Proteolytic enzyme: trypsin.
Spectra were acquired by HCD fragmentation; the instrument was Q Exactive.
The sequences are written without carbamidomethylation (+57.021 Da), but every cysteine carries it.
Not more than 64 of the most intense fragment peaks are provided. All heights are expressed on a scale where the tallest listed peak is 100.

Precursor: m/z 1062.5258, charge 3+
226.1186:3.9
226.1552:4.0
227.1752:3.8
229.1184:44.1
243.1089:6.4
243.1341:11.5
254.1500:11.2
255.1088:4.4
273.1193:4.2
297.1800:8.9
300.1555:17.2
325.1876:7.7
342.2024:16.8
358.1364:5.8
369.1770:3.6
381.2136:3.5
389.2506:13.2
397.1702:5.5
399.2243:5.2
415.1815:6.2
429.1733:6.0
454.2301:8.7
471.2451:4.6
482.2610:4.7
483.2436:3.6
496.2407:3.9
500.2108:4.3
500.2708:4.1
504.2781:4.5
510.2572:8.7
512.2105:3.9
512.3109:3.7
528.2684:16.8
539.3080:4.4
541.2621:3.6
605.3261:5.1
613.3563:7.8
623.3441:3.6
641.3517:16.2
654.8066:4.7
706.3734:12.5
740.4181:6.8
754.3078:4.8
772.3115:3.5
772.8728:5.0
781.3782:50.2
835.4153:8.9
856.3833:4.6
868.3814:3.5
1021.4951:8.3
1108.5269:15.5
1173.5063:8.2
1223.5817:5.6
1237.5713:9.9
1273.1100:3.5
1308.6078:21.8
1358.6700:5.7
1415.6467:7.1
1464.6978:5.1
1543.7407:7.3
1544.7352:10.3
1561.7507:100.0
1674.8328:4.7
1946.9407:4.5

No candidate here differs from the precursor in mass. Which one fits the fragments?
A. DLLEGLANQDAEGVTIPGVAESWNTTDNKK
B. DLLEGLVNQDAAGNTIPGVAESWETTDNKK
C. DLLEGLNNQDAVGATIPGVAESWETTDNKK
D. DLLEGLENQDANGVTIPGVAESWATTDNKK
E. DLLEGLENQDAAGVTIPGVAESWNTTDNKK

Choice B (DLLEGLVNQDAAGNTIPGVAESWETTDNKK). Ion matches (b and y): 11 for A, 23 for B, 20 for C, 10 for D and 10 for E.

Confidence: firm, 99%
Annotation: int. LL (227.1752); b2 (229.1184); int. NQ (243.1089); int. LE (243.1341); int. PGV (254.1500); int. GNT-H2O (255.1088); int. GNT (273.1193); int. LEG (300.1555); int. PGVA (325.1876); b3 (342.2024); int. NQD (358.1364); y3 (389.2506); int. EGLV (399.2243); int. NQDA (429.1733); int. PGVAE (454.2301); b4 (471.2451); a5 (500.2708); y4 (504.2781); b5-H2O (510.2572); b5 (528.2684); int. PGVAES (541.2621); y5 (605.3261); a6 (613.3563); b6-H2O (623.3441); b6 (641.3517); y11++ (654.8066); y6 (706.3734); b7 (740.4181); y14-NH3++ (772.8728); y14++ (781.3782); y7 (835.4153); y8 (1021.4951); y9 (1108.5269); y23++ (1223.5817); y10 (1237.5713); y24++ (1273.1100); y11 (1308.6078); y13 (1464.6978); y14-H2O (1543.7407); y14-NH3 (1544.7352); y14 (1561.7507); y15 (1674.8328); y18 (1946.9407)